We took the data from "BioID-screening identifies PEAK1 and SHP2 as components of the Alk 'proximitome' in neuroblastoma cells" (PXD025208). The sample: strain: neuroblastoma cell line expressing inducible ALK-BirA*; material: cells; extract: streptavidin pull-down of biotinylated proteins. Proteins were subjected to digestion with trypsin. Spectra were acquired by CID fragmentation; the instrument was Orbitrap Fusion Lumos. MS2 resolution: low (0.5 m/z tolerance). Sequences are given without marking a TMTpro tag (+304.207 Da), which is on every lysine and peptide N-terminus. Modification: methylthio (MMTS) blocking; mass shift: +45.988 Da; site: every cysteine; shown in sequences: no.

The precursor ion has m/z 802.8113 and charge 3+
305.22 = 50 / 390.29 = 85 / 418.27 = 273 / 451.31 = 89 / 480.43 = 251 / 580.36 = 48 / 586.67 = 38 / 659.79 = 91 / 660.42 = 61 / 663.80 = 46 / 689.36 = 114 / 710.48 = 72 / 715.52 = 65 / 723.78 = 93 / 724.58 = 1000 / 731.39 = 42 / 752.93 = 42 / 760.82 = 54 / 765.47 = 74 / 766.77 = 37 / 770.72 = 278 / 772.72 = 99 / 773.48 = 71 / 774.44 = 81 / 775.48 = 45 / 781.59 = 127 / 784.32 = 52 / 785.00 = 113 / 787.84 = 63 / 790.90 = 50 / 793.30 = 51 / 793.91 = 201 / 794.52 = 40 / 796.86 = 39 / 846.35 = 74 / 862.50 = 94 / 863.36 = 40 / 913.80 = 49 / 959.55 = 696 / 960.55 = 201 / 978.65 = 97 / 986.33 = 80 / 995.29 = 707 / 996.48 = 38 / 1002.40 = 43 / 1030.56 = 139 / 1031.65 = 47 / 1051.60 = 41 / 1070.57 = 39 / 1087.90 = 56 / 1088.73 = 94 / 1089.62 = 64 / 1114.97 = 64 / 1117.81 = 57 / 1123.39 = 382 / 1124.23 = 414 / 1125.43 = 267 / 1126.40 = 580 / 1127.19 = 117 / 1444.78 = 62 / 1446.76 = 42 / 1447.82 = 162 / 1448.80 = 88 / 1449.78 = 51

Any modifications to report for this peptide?
Negative.

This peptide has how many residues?
14 amino acid residues.

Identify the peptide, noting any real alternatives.
* LPSLGNKEPPGQEK [0.99]

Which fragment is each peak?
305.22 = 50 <unassigned> / 390.29 = 85 <a1> / 418.27 = 273 <b1> / 451.31 = 89 <y1> / 480.43 = 251 <y6++> / 580.36 = 48 <y2> / 586.67 = 38 <unassigned> / 659.79 = 91 <b7++> / 660.42 = 61 <unassigned> / 663.80 = 46 <unassigned> / 689.36 = 114 <unassigned> / 710.48 = 72 <unassigned> / 715.52 = 65 <b4> / 723.78 = 93 <unassigned> / 724.58 = 1000 <b8++> / 731.39 = 42 <unassigned> / 752.93 = 42 <unassigned> / 760.82 = 54 <unassigned> / 765.47 = 74 <y4> / 766.77 = 37 <unassigned> / 770.72 = 278 <unassigned> / 772.72 = 99 <unassigned> / 773.48 = 71 <unassigned> / 774.44 = 81 <unassigned> / 775.48 = 45 <unassigned> / 781.59 = 127 <unassigned> / 784.32 = 52 <unassigned> / 785.00 = 113 <unassigned> / 787.84 = 63 <unassigned> / 790.90 = 50 <unassigned> / 793.30 = 51 <unassigned> / 793.91 = 201 <unassigned> / 794.52 = 40 <unassigned> / 796.86 = 39 <unassigned> / 846.35 = 74 <unassigned> / 862.50 = 94 <y5> / 863.36 = 40 <y5 M+1> / 913.80 = 49 <unassigned> / 959.55 = 696 <y6> / 960.55 = 201 <y6 M+1> / 978.65 = 97 <b13++> / 986.33 = 80 <unassigned> / 995.29 = 707 <y13++> / 996.48 = 38 <unassigned> / 1002.40 = 43 <unassigned> / 1030.56 = 139 <unassigned> / 1031.65 = 47 <unassigned> / 1051.60 = 41 <unassigned> / 1070.57 = 39 <y7-H2O> / 1087.90 = 56 <unassigned> / 1088.73 = 94 <y7> / 1089.62 = 64 <y7 M+1> / 1114.97 = 64 <unassigned> / 1117.81 = 57 <unassigned> / 1123.39 = 382 <unassigned> / 1124.23 = 414 <unassigned> / 1125.43 = 267 <unassigned> / 1126.40 = 580 <unassigned> / 1127.19 = 117 <unassigned> / 1444.78 = 62 <unassigned> / 1446.76 = 42 <unassigned> / 1447.82 = 162 <b8> / 1448.80 = 88 <b8 M+1> / 1449.78 = 51 <unassigned>

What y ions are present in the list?
y1, y2, y4, y5, y6, y7 and y13.

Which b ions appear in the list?
b1, b4, b7, b8 and b13.

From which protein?
Cystine/glutamate transporter (SLC7A11, Q9UPY5), residues 24 to 37.

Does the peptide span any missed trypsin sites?
Missed cleavage count: 1; located after K7.